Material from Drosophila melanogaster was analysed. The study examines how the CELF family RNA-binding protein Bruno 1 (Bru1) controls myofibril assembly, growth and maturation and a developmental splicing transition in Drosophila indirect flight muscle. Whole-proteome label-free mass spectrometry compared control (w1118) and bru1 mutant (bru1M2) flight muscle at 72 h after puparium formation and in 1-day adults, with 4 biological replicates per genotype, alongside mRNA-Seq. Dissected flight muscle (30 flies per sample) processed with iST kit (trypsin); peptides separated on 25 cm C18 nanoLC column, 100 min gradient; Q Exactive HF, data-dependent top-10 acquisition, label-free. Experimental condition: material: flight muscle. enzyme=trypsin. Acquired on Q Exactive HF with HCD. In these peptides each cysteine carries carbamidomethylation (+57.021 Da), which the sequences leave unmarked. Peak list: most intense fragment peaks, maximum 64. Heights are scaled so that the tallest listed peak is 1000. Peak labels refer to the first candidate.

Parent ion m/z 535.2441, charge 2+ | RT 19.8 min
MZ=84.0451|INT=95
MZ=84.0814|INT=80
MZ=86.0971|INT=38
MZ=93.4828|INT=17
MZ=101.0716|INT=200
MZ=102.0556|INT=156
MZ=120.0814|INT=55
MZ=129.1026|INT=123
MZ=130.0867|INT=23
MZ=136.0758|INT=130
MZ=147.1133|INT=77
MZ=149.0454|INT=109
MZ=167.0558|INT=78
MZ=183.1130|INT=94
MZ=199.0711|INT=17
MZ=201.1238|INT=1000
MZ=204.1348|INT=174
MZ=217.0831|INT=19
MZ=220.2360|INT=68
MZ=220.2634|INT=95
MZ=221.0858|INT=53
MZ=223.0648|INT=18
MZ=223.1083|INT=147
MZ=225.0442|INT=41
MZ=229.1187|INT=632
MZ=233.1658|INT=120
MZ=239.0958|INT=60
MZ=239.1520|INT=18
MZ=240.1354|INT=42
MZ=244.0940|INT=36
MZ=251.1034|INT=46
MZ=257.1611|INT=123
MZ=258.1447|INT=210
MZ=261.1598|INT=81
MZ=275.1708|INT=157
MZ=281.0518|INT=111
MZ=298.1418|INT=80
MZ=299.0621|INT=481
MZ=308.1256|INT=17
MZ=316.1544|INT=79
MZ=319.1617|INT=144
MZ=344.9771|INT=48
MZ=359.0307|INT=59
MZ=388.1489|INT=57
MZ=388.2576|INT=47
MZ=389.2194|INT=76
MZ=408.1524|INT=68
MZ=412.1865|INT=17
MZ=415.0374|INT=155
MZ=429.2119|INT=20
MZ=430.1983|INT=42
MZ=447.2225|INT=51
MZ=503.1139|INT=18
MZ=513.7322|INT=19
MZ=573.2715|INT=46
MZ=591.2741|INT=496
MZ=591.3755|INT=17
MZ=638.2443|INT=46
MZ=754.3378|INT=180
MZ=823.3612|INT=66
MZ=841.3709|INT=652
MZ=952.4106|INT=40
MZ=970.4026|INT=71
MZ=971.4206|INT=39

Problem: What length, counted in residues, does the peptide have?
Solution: Length: 10 residues.

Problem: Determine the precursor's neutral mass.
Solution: It comes to 1068.474 Da, via (m/z − 1.00728) × 2.

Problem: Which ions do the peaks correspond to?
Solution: 84.05 [imm. E-H2O]; 84.08 [imm. K-NH3]; 101.07 [imm. Q]; 102.06 [imm. E]; 129.10 [y1-H2O]; 130.09 [y1-NH3]; 136.08 [imm. Y]; 147.11 [y1]; 199.07 [internal ES-H2O]; 201.12 [a2]; 204.13 [y2]; 217.08 [internal ES]; 223.11 [internal SY-CO]; 229.12 [b2]; 244.09 [internal QD]; 251.10 [internal SY]; 298.14 [b3-H2O]; 308.13 [internal SYG]; 316.15 [b3]; 319.16 [y3]; 388.15 [internal GSQD]; 412.19 [y8-H2O++]; 429.21 [y4-H2O]; 430.20 [y4-NH3]; 447.22 [y4]; 591.27 [y6]; 754.34 [y7]; 823.36 [y8-H2O]; 841.37 [y8]; 952.41 [y9-H2O]

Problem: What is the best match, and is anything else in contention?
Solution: VESYGSQDGK (confidence 99%)

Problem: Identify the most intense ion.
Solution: The signal at m/z 201.1238 is annotated a2: the first 2 residues (VE), charge 1+, minus CO.